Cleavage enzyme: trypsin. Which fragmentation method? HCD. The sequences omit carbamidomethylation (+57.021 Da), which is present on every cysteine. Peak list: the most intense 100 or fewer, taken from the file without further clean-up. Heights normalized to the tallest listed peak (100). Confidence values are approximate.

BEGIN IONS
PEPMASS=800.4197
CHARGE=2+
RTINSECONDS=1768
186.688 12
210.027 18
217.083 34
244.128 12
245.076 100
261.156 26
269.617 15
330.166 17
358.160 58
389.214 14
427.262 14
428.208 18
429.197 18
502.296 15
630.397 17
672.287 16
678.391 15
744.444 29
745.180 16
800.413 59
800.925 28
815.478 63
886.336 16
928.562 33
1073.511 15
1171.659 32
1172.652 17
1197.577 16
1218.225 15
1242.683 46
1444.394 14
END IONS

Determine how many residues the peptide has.
Number of residues: 14.

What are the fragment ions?
| m/z | ion |
|---|---|
| 217.083 | a2 |
| 244.128 | y2-NH3 |
| 245.076 | b2 |
| 261.156 | y2 |
| 330.166 | a3 |
| 358.160 | b3 |
| 389.214 | y3 |
| 429.197 | b4 |
| 502.296 | y4 |
| 630.397 | y5 |
| 672.287 | b6 |
| 678.391 | y12++ |
| 744.444 | y6 |
| 815.478 | y7 |
| 928.562 | y8 |
| 1171.659 | y10 |
| 1172.652 | y10 isotope |
| 1242.683 | y11 |

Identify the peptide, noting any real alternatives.
DELANELANKIQNK
Chance of being right: 99%
Could also be: -